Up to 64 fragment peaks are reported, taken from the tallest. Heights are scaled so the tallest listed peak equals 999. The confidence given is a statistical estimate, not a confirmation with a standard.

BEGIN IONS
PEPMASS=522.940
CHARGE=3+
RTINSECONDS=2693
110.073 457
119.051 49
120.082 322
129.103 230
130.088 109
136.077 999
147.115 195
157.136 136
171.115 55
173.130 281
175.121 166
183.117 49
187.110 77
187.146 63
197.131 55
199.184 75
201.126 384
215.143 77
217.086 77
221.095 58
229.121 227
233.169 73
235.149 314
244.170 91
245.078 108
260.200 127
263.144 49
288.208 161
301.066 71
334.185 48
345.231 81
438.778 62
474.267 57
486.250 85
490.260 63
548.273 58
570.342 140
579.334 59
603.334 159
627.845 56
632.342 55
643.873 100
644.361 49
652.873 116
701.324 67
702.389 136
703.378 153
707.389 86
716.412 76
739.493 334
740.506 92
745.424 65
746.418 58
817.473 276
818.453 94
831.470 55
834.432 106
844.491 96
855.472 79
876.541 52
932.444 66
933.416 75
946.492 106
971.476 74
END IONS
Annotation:
mz,ion
175.121,y1 +R
288.208,y2 +L
345.231,y3 +G
632.342,y6 +TAD
703.378,y7 +A
834.432,y8 +M
971.476,y9 +H
486.250,y9(2+)
221.095,b2 +YG
334.185,b3 +L
110.073,Imm-H
136.077,Imm-Y
Candidate sequences: {"YGLYVHMATADGLR": "75%"}
Observed mass: 1565.798 Da

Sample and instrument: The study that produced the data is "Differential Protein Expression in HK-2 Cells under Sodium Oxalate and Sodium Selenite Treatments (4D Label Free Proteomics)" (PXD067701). Sample source (organism): Homo sapiens. Sample details: strain: HK-2; material: cells; treatment: sodium oxalate. The digestion used trypsin. These are HCD spectra acquired on Q Exactive.